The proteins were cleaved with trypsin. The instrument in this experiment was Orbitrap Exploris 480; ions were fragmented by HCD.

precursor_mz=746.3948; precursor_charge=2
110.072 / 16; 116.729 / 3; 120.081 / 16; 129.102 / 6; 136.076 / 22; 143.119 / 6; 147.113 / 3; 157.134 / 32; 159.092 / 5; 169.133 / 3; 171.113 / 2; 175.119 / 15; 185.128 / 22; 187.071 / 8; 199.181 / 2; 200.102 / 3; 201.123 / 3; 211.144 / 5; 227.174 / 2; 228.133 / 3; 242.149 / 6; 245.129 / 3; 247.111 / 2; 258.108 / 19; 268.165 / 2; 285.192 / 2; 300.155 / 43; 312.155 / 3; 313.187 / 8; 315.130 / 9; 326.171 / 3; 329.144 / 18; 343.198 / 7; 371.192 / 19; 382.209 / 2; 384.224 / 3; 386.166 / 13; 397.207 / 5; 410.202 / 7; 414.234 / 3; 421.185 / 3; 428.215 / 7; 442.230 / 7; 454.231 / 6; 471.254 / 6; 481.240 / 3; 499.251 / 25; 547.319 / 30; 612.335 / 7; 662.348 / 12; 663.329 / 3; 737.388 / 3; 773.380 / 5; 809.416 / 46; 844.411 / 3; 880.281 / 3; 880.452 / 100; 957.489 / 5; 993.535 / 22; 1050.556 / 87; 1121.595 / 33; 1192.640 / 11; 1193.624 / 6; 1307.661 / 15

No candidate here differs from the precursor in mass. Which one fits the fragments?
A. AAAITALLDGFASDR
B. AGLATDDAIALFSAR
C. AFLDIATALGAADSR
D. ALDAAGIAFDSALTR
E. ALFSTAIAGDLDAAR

D.

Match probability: 0.99
Peak labels: 880.452 -> y8, 1050.556 -> y10, 809.416 -> y7, 300.155 -> b3, 1121.595 -> y11, 157.134 -> a2, 547.319 -> y5, 499.251 -> b6, 993.535 -> y9, 185.128 -> b2, 371.192 -> b4, 258.108 -> int DAA, 120.081 -> immonium F, 1307.661 -> y13, 175.119 -> y1, 662.348 -> y6, 1192.640 -> y12, 315.130 -> int DAAG, 187.071 -> int DA, 313.187 -> int AAGI, 343.198 -> a4, 442.230 -> b5, 612.335 -> b7, 143.119 -> int GI-CO, 242.149 -> int AGI, 471.254 -> a6, 737.388 -> precursor-H2O^2, 481.240 -> b6-H2O, 200.102 -> int AAG, 414.234 -> a5, 171.113 -> int GI